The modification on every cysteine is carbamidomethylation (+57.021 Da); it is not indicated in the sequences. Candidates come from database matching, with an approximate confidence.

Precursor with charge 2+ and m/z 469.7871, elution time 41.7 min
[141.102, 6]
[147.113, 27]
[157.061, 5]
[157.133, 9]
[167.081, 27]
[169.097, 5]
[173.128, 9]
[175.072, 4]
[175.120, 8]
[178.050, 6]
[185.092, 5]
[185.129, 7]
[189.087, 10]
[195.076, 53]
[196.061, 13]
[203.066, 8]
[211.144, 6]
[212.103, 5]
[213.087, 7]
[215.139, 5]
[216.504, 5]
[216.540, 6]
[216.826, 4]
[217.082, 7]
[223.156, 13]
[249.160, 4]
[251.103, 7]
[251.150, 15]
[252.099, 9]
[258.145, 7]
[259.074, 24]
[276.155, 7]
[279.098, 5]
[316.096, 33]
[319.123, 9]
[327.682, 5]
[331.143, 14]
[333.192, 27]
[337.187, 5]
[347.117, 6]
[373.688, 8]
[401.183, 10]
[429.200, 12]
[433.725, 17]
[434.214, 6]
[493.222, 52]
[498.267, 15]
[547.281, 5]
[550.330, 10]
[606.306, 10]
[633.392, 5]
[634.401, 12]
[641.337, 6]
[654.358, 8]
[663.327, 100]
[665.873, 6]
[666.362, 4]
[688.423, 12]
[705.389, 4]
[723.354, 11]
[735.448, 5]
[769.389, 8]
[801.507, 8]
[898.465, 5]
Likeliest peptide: HLSVILEK (prob. 0.90)
Chemical formula: C43H75N11O12
Theoretical neutral mass: 937.5597 Da
Error: -0.0 ppm
Explained intensity: 13%
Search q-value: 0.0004
Source protein: Golgin B1 (GOLGB1, A0AAA9SMB5)
Position in protein: 2497-2504
Neutral mass: 937.560 Da
Assignments: 147.113 (y1), 251.150 (b2), 223.156 (a2), 688.423 (y6), 550.330 (b5), 801.507 (y7), 276.155 (y2), 258.145 (y2-H2O)

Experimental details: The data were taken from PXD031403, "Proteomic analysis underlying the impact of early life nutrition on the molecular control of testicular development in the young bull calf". Taxonomy: Bos taurus. The sample: material: testes parenchyma. Protease: trypsin. Fragmentation was carried out by HCD, with Q Exactive as the instrument.